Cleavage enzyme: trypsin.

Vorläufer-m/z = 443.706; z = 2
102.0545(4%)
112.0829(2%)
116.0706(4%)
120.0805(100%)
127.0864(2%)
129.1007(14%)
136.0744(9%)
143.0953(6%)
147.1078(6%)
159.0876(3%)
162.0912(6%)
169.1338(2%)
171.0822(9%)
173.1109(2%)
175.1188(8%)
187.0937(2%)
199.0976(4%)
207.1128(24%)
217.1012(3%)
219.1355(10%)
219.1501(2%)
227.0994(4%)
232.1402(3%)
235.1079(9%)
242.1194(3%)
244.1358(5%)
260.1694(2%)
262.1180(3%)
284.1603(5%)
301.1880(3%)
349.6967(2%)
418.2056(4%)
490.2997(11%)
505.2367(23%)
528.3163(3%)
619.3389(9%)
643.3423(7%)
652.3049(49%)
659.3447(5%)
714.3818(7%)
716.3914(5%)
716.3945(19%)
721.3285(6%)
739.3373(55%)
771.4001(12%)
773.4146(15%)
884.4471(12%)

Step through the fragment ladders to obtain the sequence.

A neutral mass of 885.397 Da follows from the precursor at m/z 443.706 with charge 2+.

y ladder, starting at 19.018 for water plus a proton, read from the C-terminus:
y1 175.1188: +156.1010 = R
y3 418.2056: +243.0868 = a gap that could be D + Q, or E + N, or G + W
y4 505.2367: +87.0311 = S
y5 652.3049: +147.0682 = F
y6 739.3373: +87.0324 = S
Difference between MH+ and the last y ion: 147.07 = F

That gives FSFS[243.0868 Da]R; these steps do not settle the rest.

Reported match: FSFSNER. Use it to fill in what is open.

- NE: calculated 243.086, observed 243.0868
Its calculated mass is 885.398 Da, and the precursor gives 885.397.

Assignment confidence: secure
What each peak is:
175.1188,y1
418.2056,y3
505.2367,y4
652.3049,y5
739.3373,y6
235.1079,b2
721.3285,y6-H2O
207.1128,a2
102.0545,immonium E
120.0805,immonium F